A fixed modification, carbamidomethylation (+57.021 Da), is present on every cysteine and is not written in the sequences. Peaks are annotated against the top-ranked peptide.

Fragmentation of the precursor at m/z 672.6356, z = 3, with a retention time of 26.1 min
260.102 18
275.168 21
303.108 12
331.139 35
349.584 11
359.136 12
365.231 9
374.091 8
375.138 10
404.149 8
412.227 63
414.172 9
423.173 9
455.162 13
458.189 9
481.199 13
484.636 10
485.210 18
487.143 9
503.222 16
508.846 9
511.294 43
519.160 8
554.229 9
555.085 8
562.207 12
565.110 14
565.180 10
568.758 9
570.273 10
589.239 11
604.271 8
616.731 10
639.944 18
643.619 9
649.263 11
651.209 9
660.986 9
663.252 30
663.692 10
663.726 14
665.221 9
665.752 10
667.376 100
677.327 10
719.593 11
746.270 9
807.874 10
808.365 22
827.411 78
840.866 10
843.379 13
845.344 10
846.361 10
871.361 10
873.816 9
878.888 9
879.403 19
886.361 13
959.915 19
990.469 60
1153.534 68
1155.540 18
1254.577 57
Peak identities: 275.168 -> y2 +QK, 412.227 -> y3 +H, 511.294 -> y4 +V, 667.376 -> y6 +GV, 827.411 -> y7 +C, 990.469 -> y8 +Y, 1153.534 -> y9 +Y, 1254.577 -> y10 +T, 677.327 -> y11 2+ +V, 807.874 -> y13 2+ +CT, 843.379 -> y14 2+ +A, 878.888 -> y15 2+ +A, 260.102 -> b2 +VC, 331.139 -> b3 +A, 562.207 -> b5 +AC, 663.252 -> b6 +T, 871.361 -> b15 2+, 568.758 -> y9-NH3 2+, 845.344 -> b8-H2O, 303.108 -> internal CAA
Candidate: VCAACTVTYYCGVVHQK, 99%
Mass error: -10.6 ppm
Bonds covered: 13 of 16
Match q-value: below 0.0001
Precursor neutral mass: 2014.885 Da
Order not shown by the fragments: V1-C2, G12-V13, Q16-K17

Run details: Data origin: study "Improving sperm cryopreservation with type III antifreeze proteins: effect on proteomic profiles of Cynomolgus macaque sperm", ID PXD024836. The sample: organism: Macaca fascicularis; material: sperm. Digestion enzyme: trypsin. What were the spectra measured on? timsTOF Pro.